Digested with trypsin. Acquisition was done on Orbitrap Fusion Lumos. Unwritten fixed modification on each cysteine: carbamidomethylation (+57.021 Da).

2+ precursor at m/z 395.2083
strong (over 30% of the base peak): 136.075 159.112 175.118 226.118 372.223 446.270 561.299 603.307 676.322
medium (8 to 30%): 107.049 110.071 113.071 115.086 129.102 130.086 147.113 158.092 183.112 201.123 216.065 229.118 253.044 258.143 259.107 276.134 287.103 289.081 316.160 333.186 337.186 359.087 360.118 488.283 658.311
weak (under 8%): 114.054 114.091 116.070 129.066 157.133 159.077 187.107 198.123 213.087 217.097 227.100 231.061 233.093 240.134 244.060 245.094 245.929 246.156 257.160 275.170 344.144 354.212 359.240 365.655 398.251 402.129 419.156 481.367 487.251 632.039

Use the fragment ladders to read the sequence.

The neutral mass calculated from the precursor m/z 395.2083 and charge 2+ is 788.402 Da.

From the C-terminus, the y series, with water plus one proton (19.018) as its origin:
y1 175.118: +156.100 = R
y2 246.156: +71.038 = A
y3 333.186: +87.030 = S
y4 446.270: +113.084 = L/I
y5 561.299: +115.029 = D
y6 676.322: +115.023 = D
The gap from the last y ion to the whole peptide (MH+) is 113.09, which corresponds to L/I

b ladder (N-terminus first), start = proton (1.007):
b2 229.118: +228.111 = a mass that would fit D + L/I, or E + V, or M + P
b3 344.144: +115.026 = D

Matched peptide: IDDLSAR. Calculated mass: 788.403 Da. Caveat: nothing in these steps tells L from I.

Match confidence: 98%
Peaks accounted for: y1-NH3 at 158.092, y1 at 175.118, a2 at 201.123, b2 at 229.118, y2 at 246.156, y3-NH3 at 316.160, y3 at 333.186, b3 at 344.144, y4 at 446.270, y5 at 561.299, y6-H2O at 658.311, y6 at 676.322